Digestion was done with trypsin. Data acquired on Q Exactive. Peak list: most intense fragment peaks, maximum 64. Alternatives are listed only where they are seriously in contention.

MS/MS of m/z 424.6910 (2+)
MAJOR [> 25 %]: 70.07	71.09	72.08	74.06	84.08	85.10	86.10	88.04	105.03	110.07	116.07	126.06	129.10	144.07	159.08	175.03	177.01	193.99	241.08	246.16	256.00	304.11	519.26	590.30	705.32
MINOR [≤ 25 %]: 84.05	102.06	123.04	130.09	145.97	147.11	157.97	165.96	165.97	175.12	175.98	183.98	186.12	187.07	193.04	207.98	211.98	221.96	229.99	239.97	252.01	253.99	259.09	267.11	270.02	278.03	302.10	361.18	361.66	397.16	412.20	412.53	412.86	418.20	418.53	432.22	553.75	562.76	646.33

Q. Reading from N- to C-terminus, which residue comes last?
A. Arginine, written R.

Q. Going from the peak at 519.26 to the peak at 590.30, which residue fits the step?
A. The spacing of 71.04 matches alanine (A), whose residue mass is 71.04.

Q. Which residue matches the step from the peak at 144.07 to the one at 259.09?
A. Observed 115.02, residue mass 115.03, matched to aspartate (D).

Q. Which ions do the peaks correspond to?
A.
* 74.06 = imm. T
* 88.04 = imm. D
* 116.07 = a1
* 144.07 = b1
* 175.12 = y1
* 241.08 = b2-H2O
* 246.16 = y2
* 259.09 = b2
* 361.18 = y3
* 432.22 = y4
* 519.26 = y5
* 590.30 = y6
* 705.32 = y7

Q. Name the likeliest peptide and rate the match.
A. (+42.01)-TDASADAR (0.99)